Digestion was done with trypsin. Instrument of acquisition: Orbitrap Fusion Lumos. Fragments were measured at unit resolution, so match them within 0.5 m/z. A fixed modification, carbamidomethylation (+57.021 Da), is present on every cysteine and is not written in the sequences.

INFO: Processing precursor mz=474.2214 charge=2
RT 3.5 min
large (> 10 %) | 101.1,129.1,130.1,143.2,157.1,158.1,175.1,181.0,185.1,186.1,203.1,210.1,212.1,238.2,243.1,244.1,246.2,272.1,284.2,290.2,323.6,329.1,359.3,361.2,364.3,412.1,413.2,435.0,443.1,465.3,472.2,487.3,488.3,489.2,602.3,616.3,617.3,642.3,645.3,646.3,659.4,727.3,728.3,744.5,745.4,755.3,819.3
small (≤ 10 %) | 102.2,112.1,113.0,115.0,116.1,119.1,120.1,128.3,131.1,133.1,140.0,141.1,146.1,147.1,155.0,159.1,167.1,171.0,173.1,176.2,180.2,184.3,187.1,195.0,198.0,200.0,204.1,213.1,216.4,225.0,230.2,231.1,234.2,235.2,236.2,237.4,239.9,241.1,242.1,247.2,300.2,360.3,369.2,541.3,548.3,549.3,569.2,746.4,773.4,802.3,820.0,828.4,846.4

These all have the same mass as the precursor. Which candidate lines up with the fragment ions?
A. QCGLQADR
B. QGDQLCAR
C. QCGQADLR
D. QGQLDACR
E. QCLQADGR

Choose A, QCGLQADR.

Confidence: 99%
Peak assignments: a1 (101.1); y1-H2O (157.1); y1-NH3 (158.1); y1 (175.1); b2-NH3 or y2-H2O (272.1); y2 (290.2); b3-NH3 (329.1); y3 (361.2); parent-H2O 2+ (465.3); y4-NH3 (472.2); y4 (489.2); b5-H2O (569.2); y5 (602.3); y6-NH3 (642.3); y6 (659.4); b7-H2O (755.3); b7 (773.4); y7 (819.3)